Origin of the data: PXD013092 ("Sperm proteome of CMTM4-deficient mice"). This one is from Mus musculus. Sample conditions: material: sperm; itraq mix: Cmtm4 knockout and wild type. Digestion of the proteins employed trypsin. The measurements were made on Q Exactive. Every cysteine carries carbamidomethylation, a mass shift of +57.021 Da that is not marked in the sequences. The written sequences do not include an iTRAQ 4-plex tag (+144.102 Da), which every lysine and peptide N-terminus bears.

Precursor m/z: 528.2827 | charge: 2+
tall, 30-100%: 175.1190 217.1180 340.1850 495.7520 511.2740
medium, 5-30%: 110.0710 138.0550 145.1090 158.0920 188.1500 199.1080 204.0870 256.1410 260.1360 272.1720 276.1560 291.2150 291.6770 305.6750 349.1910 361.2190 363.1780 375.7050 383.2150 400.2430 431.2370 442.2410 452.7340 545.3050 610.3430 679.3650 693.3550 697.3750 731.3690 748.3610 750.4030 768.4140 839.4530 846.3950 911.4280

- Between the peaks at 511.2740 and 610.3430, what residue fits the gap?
  Taking the difference yields 99.0690, in agreement with valine (V), residue mass 99.0684.

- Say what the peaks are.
  217.1180 y2+ | 383.2150 b2+ | 511.2740 b3+ | 610.3430 b4+ | 305.6750 b4++ | 697.3750 b5+ | 349.1910 b5++ | 768.4140 b6+ | 839.4530 b7+ | 199.1080 y2-H2O+ | 679.3650 b5-H2O+ | 340.1850 b5-H2O++ | 750.4030 b6-H2O+ | 375.7050 b6-H2O++ | 110.0710 immonium H | 145.1090 cleaved tag

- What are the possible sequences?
    THQVSAAPT, 0.99

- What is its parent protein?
  Sterol carrier protein 2 (Scp2, P32020), residues 416 to 424.

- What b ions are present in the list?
  b2, b3, b4, b5, b6 and b7.

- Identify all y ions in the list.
  y2.